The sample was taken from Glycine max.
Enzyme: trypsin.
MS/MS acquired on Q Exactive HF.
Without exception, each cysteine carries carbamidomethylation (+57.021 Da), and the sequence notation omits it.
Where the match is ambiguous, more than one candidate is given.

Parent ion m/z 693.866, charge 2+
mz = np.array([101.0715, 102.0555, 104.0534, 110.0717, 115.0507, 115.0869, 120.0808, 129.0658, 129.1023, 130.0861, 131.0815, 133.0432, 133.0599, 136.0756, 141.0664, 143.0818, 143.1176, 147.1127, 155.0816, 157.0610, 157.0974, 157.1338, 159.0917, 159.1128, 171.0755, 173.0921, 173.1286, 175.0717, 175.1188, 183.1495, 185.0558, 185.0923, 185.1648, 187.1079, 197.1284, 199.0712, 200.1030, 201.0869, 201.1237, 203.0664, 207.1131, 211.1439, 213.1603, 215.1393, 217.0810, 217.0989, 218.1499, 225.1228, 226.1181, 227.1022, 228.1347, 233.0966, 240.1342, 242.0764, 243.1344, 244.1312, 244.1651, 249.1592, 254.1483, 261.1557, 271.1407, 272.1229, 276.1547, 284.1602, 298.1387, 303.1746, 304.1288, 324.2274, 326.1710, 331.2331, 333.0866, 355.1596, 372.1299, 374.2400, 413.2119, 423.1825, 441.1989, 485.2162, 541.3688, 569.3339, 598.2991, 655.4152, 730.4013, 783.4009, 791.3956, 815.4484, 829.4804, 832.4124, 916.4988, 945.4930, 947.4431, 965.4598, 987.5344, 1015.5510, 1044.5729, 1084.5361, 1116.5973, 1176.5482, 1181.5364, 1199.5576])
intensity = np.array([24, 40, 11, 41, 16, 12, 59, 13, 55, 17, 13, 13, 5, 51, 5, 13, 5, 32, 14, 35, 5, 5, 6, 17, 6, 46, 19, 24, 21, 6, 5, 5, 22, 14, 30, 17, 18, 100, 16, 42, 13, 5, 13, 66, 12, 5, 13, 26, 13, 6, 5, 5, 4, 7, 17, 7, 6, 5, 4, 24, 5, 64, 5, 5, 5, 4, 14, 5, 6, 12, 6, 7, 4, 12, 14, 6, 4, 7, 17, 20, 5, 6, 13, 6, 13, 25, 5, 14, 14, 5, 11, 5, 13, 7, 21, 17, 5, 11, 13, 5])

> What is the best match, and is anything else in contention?
AEAAGASVENLLNK, 0.99

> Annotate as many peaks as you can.
147.1127 -> y1 +K, 261.1557 -> y2 +N, 374.2400 -> y3 +L, 730.4013 -> y6 +ENL, 829.4804 -> y7 +V, 916.4988 -> y8 +S, 987.5344 -> y9 +A, 1044.5729 -> y10 +G, 201.0869 -> b2 +AE, 272.1229 -> b3 +A, 129.1023 -> y1-H2O, 130.0861 -> y1-NH3, 173.0921 -> a2, 244.1312 -> a3, 200.1030 -> internal AAG, 271.1407 -> internal AAGA, 102.0555 -> imm E

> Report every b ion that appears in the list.
b2 and b3.

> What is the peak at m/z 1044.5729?
Peak at m/z 1044.5729, assigned y10: the last 10 residues (GASVENLLNK), charge 1+.

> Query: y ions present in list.
y1, y2, y3, y6, y7, y8, y9 and y10.

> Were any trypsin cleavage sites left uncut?
Zero.